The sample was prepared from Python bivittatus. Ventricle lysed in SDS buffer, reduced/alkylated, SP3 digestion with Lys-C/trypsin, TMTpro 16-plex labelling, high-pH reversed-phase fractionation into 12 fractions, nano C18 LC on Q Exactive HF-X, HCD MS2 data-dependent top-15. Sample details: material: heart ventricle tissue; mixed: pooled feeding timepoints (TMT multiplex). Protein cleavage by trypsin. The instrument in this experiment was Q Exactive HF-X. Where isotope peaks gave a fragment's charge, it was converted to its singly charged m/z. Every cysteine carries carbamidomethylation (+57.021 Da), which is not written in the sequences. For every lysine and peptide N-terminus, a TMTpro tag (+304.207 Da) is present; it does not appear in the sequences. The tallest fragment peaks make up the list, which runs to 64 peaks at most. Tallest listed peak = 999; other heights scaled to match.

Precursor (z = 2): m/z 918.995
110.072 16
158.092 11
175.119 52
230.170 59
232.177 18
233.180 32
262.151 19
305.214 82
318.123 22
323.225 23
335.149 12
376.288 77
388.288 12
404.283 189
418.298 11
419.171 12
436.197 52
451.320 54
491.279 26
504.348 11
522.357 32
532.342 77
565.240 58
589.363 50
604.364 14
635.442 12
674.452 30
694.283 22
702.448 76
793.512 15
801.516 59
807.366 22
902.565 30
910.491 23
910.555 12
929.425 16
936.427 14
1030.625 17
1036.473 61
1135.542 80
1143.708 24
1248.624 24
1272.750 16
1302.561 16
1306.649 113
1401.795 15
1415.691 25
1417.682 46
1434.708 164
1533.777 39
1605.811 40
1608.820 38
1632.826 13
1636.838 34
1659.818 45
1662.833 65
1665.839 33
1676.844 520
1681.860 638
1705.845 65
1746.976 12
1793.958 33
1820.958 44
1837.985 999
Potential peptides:
1. VQGIVTQLEETCR [very strong]
Intensity explained: 26% | Cleavages seen: 12 of 12 | Precursor neutral mass: 1835.975 Da
Marked peaks: b1 404.283, whole tag 305.214, y9 1135.542, a1 376.288, b2 532.342, b4 702.448, y8 1036.473, b5 801.516, y4 565.240, y1 175.119, y3 436.197, b3 589.363, a4 674.452, b6 902.565, y12-H2O 1415.691, y10 1248.624, b8 1143.708, y6 807.366, y5 694.283, y2-NH3 318.123, b7 1030.625, b9 1272.750, b10 1401.795, y2 335.149, y3-NH3 419.171, y1-NH3 158.092, a2 504.348